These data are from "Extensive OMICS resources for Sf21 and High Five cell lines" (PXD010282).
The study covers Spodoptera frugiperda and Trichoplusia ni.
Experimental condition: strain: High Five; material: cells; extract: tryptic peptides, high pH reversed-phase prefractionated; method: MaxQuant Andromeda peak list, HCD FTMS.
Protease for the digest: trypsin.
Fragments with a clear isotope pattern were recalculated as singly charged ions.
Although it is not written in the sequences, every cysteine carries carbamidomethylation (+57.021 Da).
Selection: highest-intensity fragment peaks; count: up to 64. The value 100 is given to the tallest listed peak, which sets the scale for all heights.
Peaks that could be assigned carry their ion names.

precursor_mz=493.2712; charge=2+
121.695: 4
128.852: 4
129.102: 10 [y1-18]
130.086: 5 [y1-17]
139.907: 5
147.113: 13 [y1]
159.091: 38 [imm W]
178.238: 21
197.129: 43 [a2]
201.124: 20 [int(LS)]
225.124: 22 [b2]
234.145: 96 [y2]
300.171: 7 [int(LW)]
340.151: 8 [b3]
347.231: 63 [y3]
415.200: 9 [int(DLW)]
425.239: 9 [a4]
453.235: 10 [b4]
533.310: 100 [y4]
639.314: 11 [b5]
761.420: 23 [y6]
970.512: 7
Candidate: [Gln->pyro-Glu]-QLDLWLSK
Reliability: 0.99
PTMs: cyclisation to pyroglutamate on the N-terminus
Calculated mass: 984.5280 Da
Intensity explained: 92%
Cleavages seen: 6 of 7
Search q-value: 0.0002
Order not fixed by the main ion series: Q1-L2